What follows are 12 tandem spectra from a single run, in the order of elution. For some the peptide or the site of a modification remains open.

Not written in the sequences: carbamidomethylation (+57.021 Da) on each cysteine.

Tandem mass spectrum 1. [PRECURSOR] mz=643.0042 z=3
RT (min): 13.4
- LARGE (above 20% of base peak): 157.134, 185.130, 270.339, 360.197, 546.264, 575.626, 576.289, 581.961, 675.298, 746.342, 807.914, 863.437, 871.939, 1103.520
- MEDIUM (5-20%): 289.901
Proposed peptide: LAQGGGLKVNDKAEADANR
Estimated confidence: high, 90%
Marked peaks:
  157.13 a2
  185.13 b2
  360.20 y3
  546.26 y5
  675.30 y6
  746.34 y7
  807.91 y16^2
  863.44 y17-NH3^2
  871.94 y17^2
  1103.52 y10

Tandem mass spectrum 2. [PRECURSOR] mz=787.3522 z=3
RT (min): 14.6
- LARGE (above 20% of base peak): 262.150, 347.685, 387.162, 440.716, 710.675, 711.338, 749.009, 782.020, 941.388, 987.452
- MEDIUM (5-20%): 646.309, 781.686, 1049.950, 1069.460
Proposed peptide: DDRPAAEGEQPQGEGEFRESR
Estimated confidence: high, 90%
Marked peaks:
  262.15 y2
  347.69 y5^2
  387.16 b3
  440.72 y7^2
  646.31 y11^2
  749.01 y20^3
  781.69 precursor-NH3^3
  782.02 precursor-NH3^3 M+1
  941.39 b9
  987.45 y18^2
  1049.95 b19^2
  1069.46 b10

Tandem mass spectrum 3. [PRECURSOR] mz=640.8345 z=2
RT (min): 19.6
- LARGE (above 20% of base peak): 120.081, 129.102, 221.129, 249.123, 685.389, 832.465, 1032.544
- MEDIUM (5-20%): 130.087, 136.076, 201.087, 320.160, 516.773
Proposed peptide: TFAEFPKNQAK
Estimated confidence: high, 90%
Marked peaks:
  120.08 immonium F
  129.10 y1-H2O
  130.09 y1-NH3
  201.09 int. AE
  221.13 a2
  249.12 b2
  320.16 b3
  516.77 y9^2
  685.39 y6
  832.47 y7
  1032.54 y9

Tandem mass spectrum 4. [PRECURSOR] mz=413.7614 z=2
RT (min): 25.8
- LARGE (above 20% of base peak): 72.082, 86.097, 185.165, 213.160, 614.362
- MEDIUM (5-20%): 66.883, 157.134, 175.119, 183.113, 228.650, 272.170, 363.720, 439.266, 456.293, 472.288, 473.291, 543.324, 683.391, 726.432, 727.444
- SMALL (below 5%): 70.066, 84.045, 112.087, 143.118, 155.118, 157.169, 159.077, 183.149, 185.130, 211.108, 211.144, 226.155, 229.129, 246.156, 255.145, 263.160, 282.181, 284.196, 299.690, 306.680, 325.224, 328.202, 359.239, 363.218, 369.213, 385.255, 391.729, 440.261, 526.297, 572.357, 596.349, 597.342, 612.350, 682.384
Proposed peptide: VLASPLAR
Estimated confidence: very high, 99%
Marked peaks:
  70.07 immonium P
  72.08 immonium V
  86.10 immonium L/I
  112.09 immonium R-NH3
  157.13 int. LA-CO
  159.08 int. AS
  175.12 y1
  183.15 int. PL-CO
  185.13 int. LA
  185.17 a2
  211.14 int. PL
  213.16 b2
  228.65 y4^2
  229.13 y2-NH3
  246.16 y2
  263.16 y5-H2O^2
  282.18 int. PLA
  284.20 b3
  359.24 y3
  369.21 int. LASP
  439.27 y4-NH3
  456.29 y4
  526.30 y5-NH3
  543.32 y5
  596.35 y6-H2O
  614.36 y6
  727.44 y7

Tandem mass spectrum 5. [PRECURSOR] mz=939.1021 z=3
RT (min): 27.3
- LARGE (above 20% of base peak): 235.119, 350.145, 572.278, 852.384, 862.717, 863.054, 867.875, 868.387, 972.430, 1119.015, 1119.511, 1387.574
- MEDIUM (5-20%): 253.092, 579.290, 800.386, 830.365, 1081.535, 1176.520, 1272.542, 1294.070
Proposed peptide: TKPHDPLYEPHLDGQDGDLDGGPGER
Estimated confidence: high, 90%
Marked peaks:
  350.15 int. PHD
  572.28 y6
  579.29 b5
  800.39 y8
  830.37 y23^3
  862.72 y24^3
  863.05 y24^3 M+1
  867.88 y17^2
  972.43 y10
  1081.54 b9
  1119.02 y21^2
  1119.51 y21^2 M+1
  1176.52 y22^2
  1272.54 y13
  1387.57 y14

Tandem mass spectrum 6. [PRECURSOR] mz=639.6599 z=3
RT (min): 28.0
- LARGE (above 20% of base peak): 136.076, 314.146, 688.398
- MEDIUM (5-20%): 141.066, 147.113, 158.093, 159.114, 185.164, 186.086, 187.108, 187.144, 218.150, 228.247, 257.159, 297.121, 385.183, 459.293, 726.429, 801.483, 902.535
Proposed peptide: NAQAGGVSEGGSTITQQLAK
Estimated confidence: high, 90%
Marked peaks:
  147.11 y1
  158.09 a2
  159.11 int. VS-CO
  186.09 b2
  187.11 int. VS
  218.15 y2
  297.12 b3-NH3
  314.15 b3
  385.18 b4
  459.29 y4
  688.40 y6
  801.48 y7
  902.54 y8

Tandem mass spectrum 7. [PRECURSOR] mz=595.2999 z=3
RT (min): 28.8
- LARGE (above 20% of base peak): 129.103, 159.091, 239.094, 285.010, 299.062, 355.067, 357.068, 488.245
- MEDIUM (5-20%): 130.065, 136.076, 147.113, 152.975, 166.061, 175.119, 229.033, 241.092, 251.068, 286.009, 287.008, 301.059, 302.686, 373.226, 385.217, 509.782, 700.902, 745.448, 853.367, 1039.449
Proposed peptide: LHRLPQWSYDPSER
Estimated confidence: high, 90%
Marked peaks:
  136.08 immonium Y
  159.09 immonium W
  175.12 y1
  373.23 b6^2
  488.25 y4
  509.78 b8^2
  745.45 b6
  853.37 y7
  1039.45 y8

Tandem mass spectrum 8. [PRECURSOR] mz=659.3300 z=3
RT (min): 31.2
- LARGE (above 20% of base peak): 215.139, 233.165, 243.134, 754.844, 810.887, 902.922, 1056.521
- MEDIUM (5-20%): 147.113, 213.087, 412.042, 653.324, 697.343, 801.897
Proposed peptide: ELILDKSMFDHDEKQK
Estimated confidence: low, 60%
Marked peaks:
  147.11 y1
  215.14 a2
  243.13 b2
  653.32 precursor-H2O^3
  801.90 y13-H2O^2
  810.89 y13^2

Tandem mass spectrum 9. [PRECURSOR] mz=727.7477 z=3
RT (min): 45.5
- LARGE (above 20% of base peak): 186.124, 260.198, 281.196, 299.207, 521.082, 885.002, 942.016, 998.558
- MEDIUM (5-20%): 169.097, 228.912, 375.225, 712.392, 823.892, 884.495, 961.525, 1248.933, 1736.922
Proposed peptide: GKLDGSSIRVPTPNVSVVDLK
Estimated confidence: high, 90%
Marked peaks:
  169.10 b2-NH3
  186.12 b2
  260.20 y2
  281.20 b3-H2O
  299.21 b3
  375.23 y3
  884.50 y17^2
  942.02 y18^2
  961.53 b19^2
  998.56 y19^2

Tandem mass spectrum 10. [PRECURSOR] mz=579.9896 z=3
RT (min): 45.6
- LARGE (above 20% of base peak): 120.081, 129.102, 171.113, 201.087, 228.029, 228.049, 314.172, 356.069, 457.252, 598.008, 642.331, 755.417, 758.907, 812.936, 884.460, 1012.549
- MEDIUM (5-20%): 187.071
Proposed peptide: LGEAELLKELGQPNAR
Estimated confidence: high, 90%
Marked peaks:
  171.11 b2
  187.07 int. GE
  201.09 int. EA
  314.17 int. AEL
  457.25 y4
  642.33 y6
  755.42 y7
  812.94 y15^2
  884.46 y8
  1012.55 y9

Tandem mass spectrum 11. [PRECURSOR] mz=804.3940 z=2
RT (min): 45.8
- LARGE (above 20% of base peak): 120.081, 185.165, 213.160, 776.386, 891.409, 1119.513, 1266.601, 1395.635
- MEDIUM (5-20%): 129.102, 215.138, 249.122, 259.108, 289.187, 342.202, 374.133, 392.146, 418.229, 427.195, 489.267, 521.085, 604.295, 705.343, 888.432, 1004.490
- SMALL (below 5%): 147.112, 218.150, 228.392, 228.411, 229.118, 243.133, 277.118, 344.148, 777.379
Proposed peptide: VIEFDLDATDAEAAK
Estimated confidence: very high, 99%
Marked peaks:
  120.08 immonium F
  129.10 y1-H2O
  147.11 y1
  185.17 a2
  213.16 b2
  215.14 int. IE-CO
  218.15 y2
  229.12 int. DL
  243.13 int. IE
  249.12 int. EF-CO
  259.11 int. EF-H2O
  277.12 int. EF
  289.19 y3
  342.20 b3
  344.15 int. DLD
  374.13 int. EFD-H2O
  392.15 int. EFD
  418.23 y4
  489.27 b4
  604.30 b5
  705.34 y7
  776.39 y8
  891.41 y9
  1004.49 b9
  1119.51 b10
  1266.60 y12
  1395.64 y13

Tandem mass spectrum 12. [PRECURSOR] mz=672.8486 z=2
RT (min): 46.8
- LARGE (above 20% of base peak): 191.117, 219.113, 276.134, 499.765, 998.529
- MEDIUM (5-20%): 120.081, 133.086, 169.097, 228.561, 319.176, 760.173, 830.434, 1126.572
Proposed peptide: AFGAPAAEDLLGGR
Estimated confidence: high, 90%
Marked peaks:
  120.08 immonium F
  169.10 int. AP
  191.12 a2
  219.11 b2
  276.13 b3
  499.77 y10^2
  830.43 y8
  998.53 y10
  1126.57 y12

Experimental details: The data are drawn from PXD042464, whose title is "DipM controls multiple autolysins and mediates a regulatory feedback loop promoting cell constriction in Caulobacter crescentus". Biological source: Caulobacter vibrioides. Sample conditions: strain: NA1000 derivative; material: cells; extract: anti-FLAG co-immunoprecipitation after formaldehyde crosslinking. The digesting enzyme was trypsin. Mass spectrometer: Q Exactive Plus. Fragmentation method: HCD.